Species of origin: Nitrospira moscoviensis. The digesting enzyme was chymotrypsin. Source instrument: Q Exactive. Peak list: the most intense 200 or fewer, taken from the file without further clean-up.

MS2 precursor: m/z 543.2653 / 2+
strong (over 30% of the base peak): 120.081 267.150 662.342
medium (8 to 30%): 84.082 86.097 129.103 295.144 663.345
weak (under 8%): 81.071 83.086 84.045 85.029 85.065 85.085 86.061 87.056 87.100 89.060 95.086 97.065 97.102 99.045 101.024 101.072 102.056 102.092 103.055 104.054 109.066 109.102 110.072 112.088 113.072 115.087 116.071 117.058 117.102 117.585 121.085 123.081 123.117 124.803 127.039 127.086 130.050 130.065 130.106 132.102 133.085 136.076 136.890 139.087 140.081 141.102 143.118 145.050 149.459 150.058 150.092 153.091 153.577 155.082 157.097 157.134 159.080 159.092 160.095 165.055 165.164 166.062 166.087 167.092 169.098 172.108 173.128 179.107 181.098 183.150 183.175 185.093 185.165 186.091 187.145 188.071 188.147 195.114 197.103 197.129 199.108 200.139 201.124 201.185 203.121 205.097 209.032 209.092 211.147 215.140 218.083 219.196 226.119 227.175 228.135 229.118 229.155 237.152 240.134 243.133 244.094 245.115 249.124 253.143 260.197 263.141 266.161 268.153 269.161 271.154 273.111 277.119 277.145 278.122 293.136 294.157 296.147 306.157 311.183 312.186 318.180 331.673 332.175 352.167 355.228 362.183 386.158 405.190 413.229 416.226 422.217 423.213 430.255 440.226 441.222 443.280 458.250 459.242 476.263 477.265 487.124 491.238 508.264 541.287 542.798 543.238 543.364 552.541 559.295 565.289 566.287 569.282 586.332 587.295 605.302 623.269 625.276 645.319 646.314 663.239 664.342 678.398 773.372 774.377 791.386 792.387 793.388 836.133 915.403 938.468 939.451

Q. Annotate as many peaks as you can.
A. y1+ +W at 205.10, y2+ +F at 352.17, y3+ +R at 508.26, y4+ +G at 565.29, y5+ +P at 662.34, y5++ at 331.67, y6+ +E at 791.39, b2+ +FF at 295.14, b7++ at 441.22, y3-NH3+ at 491.24, y5-NH3+ at 645.32, y6-H2O+ at 773.37, a2+ at 267.15, PG-CO internal at 127.09, PG internal at 155.08, FE-CO internal at 249.12, FE internal at 277.12, PGR internal at 311.18, EPGR internal at 440.23, PGRF internal at 458.25, immonium E-H2O at 84.05, immonium E at 102.06, immonium R-NH3 at 112.09, immonium F at 120.08, immonium W at 159.09, immonium F M+1 at 121.09, immonium W M+1 at 160.10, a2+ M+1 at 268.15, FE internal M+1 at 278.12, b2+ M+1 at 296.15, PGR internal M+1 at 312.19, y5++ M+1 at 332.18, y4+ M+1 at 566.29, y5+ M+1 at 663.35, y6-H2O+ M+1 at 774.38, y6+ M+1 at 792.39, y6+ M+2 at 793.39

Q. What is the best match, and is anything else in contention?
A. FFEPGRFW - high

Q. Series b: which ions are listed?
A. b2 and b7.